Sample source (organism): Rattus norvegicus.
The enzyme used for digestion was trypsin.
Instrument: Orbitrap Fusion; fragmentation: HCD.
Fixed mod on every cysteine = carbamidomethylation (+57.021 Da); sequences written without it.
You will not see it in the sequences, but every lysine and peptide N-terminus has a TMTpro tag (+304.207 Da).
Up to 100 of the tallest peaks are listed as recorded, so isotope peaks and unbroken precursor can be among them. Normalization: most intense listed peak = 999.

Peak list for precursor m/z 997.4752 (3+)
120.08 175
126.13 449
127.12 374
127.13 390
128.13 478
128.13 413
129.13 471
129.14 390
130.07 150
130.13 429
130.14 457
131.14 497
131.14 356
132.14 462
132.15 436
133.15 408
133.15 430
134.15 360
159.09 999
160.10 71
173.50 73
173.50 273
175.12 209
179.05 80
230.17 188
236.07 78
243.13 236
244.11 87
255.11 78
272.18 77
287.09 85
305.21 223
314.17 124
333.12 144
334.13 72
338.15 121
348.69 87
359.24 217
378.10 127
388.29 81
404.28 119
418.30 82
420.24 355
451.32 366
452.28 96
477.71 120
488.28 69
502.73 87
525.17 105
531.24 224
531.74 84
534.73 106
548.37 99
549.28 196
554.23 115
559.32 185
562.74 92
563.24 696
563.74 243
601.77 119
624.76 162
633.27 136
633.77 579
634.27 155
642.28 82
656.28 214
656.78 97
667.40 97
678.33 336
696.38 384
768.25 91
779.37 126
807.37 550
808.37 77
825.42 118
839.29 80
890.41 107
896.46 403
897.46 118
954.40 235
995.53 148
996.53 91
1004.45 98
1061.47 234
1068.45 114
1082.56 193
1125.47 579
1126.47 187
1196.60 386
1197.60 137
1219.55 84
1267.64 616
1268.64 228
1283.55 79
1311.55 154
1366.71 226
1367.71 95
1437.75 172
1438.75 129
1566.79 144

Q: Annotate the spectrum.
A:
y1 +R	175.12
y3 +IA	359.24
y4 +E	488.28
y5 +A	559.32
y6 +H	696.38
y6(2+)	348.69
y7 +E	825.42
y8 +A	896.46
y9 +V	995.53
y10 +S	1082.56
y11 +N	1196.60
y12 +A	1267.64
y13 +V	1366.71
y14 +A	1437.75
y15 +E	1566.79
b1 +D	420.24
b2 +E	549.28
b3 +E	678.33
b4 +E	807.37
b5 +M[Oxidation]	954.40
b6 +N	1068.45
b7 +G	1125.47
b8 +W	1311.55
b5-64	890.41
b6-64	1004.45
b7-64	1061.47
a4	779.37
a8	1283.55
int(LE)	243.13
int(GW)	244.11
int(LEA)	314.17
int(AEH)	338.15
imm W	159.09
cleaved tag	305.21
reporter	126.13
reporter	127.12
reporter	127.13
reporter	128.13
reporter	128.13
reporter	129.13
reporter	129.14
reporter	130.13
reporter	130.14
reporter	131.14
reporter	131.14
reporter	132.14
reporter	132.15
reporter	133.15
reporter	133.15
reporter	134.15
imm W isotope	160.10
b4 isotope	808.37
y8 isotope	897.46
y9 isotope	996.53
b7 isotope	1126.47
y11 isotope	1197.60
y12 isotope	1268.64
y13 isotope	1367.71
y14 isotope	1438.75

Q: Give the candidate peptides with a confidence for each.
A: DEEEM[Oxidation]NGWLEAVANSVAEHAEIAR, 99%

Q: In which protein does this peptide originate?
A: Spectrin, beta, non-erythrocytic 4 (Sptbn4, A0A0G2K677), residues 2556 to 2579; it is shared, with other genes numbering 1.

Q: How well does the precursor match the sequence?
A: The m/z calculates to 997.4755, so the error is -0.4 ppm.

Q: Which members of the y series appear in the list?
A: y1, y3, y4, y5, y6, y7, y8, y9, y10, y11, y12, y13, y14 and y15.

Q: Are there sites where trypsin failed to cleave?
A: No.